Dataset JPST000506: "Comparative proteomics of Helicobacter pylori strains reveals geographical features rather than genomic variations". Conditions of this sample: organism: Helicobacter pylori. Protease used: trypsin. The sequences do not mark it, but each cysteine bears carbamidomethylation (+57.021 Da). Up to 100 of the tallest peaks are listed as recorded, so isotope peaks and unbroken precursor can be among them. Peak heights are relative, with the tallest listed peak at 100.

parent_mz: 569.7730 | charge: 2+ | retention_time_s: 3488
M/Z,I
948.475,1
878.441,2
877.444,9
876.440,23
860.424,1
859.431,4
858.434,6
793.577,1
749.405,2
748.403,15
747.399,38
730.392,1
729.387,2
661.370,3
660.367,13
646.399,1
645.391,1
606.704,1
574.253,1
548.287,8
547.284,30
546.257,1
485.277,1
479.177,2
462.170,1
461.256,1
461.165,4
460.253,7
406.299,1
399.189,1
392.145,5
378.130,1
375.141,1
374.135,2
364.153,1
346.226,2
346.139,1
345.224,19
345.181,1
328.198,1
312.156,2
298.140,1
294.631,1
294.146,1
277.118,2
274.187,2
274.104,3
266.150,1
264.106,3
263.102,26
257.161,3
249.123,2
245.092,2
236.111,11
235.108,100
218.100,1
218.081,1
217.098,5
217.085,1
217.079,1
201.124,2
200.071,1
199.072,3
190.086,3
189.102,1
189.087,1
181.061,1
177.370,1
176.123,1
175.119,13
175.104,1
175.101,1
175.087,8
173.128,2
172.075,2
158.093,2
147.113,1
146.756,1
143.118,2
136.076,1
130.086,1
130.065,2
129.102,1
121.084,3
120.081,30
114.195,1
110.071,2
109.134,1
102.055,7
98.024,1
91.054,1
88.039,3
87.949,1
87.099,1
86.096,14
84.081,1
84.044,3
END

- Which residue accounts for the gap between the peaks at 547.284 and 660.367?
  The difference is 113.083, which corresponds to leucine or isoleucine (L/I), residue mass 113.084.

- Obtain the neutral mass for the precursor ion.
  First m/z − 1.00728, then × 2: 1137.531 Da.

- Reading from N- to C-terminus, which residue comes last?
  That is arginine (R).

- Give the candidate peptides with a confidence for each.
  DFESLSDAVR
Probability correct: 99%

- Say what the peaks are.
  84.04,immonium E-H2O
86.10,immonium L/I
87.10,immonium L/I isotope
88.04,a1
102.06,immonium E
120.08,immonium F
121.08,immonium F isotope
158.09,y1-NH3
173.13,int. SL-CO
175.12,y1
176.12,y1 isotope
189.09,int. ES-CO
199.07,int. ES-H2O
201.12,int. SL
217.08,int. ES
235.11,a2
236.11,a2 isotope
245.09,b2-H2O
249.12,int. FE-CO
257.16,y2-NH3
263.10,b2
264.11,b2 isotope
274.10,int. SDA
274.19,y2
277.12,int. FE
328.20,y3-NH3
345.22,y3
346.23,y3 isotope
364.15,a3
374.14,b3-H2O
375.14,b3-H2O isotope
392.15,b3
460.25,y4
461.17,b4-H2O
461.26,y4 isotope
462.17,b4-H2O isotope
479.18,b4
547.28,y5
548.29,y5 isotope
574.25,b5-H2O
660.37,y6
661.37,y6 isotope
729.39,y7-H2O
730.39,y7-H2O isotope
747.40,y7
748.40,y7 isotope
749.41,y7 2nd isotope
858.43,y8-H2O
859.43,y8-H2O isotope
876.44,y8
877.44,y8 isotope
878.44,y8 2nd isotope

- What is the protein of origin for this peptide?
  Glucokinase (glk, O25731, Helicobacter pylori), residues 40 to 49.

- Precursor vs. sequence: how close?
  Error in ppm: +1.1 (calculated m/z 569.7724).

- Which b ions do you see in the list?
  b2, b3 and b4.